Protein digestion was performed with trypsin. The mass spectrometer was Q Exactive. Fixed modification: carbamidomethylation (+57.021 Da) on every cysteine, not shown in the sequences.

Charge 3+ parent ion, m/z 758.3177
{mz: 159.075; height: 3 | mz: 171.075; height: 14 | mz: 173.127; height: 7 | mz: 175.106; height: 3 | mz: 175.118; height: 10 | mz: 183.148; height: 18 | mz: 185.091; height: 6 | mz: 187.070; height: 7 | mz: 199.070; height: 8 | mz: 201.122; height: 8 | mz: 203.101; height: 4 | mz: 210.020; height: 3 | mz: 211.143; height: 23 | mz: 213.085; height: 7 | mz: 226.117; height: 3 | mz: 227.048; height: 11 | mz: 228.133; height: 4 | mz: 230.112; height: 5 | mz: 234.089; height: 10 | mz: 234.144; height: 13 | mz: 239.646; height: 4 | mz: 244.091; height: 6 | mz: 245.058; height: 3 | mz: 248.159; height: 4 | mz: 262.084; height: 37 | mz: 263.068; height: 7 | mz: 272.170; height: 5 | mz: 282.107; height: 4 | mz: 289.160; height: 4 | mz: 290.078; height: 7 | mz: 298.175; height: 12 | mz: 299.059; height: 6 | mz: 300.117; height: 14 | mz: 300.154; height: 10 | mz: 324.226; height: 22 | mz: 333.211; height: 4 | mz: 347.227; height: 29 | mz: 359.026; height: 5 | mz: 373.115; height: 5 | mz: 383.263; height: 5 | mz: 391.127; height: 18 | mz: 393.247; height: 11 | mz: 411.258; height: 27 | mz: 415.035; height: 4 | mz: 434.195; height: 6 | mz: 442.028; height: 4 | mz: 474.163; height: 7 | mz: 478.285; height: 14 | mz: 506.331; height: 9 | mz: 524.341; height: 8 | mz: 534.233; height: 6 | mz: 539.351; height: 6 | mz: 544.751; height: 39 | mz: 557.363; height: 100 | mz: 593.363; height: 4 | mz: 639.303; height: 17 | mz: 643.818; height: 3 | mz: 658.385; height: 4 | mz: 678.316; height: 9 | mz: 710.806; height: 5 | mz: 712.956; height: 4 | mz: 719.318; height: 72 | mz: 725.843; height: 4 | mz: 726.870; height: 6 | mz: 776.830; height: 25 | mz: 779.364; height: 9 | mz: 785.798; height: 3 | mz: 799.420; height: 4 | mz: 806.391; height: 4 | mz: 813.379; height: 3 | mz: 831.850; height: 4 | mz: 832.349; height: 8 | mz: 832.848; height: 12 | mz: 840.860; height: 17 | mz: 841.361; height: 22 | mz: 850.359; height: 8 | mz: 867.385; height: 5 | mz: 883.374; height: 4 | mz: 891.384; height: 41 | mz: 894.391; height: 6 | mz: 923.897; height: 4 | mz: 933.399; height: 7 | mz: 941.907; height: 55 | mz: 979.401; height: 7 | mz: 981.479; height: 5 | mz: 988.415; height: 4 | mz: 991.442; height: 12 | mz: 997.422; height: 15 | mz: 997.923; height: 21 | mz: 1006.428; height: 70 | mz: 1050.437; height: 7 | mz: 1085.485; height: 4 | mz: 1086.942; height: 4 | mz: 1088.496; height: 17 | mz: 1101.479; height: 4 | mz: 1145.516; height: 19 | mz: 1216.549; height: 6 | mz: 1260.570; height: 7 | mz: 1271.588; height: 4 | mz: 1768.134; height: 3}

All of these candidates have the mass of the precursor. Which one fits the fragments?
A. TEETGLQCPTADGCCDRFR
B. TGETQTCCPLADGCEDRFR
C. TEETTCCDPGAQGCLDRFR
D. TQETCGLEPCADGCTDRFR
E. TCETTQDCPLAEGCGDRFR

Candidate E.

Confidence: firm
Matched peaks:
* 175.118 = y1
* 478.285 = y3
* 239.646 = y3^2
* 867.385 = y7
* 434.195 = y7^2
* 534.233 = y9^2
* 639.303 = y11^2
* 719.318 = y12^2
* 776.830 = y13^2
* 840.860 = y14^2
* 891.384 = y15^2
* 941.907 = y16^2
* 1006.428 = y17^2
* 262.084 = b2
* 391.127 = b3
* 850.359 = y7-NH3
* 979.401 = y8-NH3
* 1050.437 = y9-NH3
* 1260.570 = y11-NH3
* 710.806 = y12-NH3^2
* 831.850 = y14-H2O^2
* 832.349 = y14-NH3^2
* 933.399 = y16-NH3^2
* 997.422 = y17-H2O^2
* 997.923 = y17-NH3^2
* 373.115 = b3-H2O
* 474.163 = b4-H2O
* 234.089 = a2
* 175.106 = int(TT-CO)
* 183.148 = int(PL-CO)
* 185.091 = int(TT-H2O)
* 203.101 = int(TT)
* 211.143 = int(PL)
* 230.112 = int(TQ)
* 244.091 = int(QD)
* 290.078 = int(CE)
* 832.848 = y14-NH3^2 iso1
* 841.361 = y14^2 iso1
Further peaks fit a co-eluting peptide: GEIAGPPDTPYEGGR (2+), giving b2 187.070, y3 289.160, b3 300.154, y6 678.316, y7 779.364, y8 894.391, y9 991.442, y10 1088.496, y11 1145.516, y12 1216.549